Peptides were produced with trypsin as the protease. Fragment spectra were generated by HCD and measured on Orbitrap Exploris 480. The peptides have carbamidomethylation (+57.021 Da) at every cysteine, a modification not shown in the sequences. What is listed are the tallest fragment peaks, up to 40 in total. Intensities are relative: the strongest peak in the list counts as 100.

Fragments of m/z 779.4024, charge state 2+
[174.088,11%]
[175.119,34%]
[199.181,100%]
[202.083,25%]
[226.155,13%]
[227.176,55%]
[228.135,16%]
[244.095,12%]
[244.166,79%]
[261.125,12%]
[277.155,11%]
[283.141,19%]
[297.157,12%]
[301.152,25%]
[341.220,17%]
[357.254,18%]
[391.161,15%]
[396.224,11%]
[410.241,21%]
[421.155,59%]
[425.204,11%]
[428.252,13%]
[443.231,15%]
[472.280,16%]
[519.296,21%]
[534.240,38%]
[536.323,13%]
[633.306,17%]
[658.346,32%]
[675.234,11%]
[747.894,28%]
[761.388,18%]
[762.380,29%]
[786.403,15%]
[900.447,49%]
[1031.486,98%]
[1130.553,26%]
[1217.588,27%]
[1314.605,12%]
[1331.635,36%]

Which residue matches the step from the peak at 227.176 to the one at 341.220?
Difference 114.044, in line with asparagine (N) (residue mass 114.043).

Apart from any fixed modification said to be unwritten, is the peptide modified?
No reportable modification.

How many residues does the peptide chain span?
Residue count: 14.

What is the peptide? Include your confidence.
{"LLNSVMNQGEDLPK": 0.99}

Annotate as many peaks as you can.
244.166 y2
357.254 y3
472.280 y4
658.346 y6
786.403 y7
1031.486 y9
1130.553 y10
1217.588 y11
1331.635 y12
227.176 b2
341.220 b3
428.252 b4
226.155 y2-H2O
1314.605 y12-NH3
410.241 b4-H2O
199.181 a2
174.088 internal-NS-CO
202.083 internal-NS
228.135 internal-LN
283.141 internal-NSV-H2O
301.152 internal-NSV

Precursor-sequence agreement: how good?
With a calculated m/z of 779.4007, the error comes to +2.2 ppm.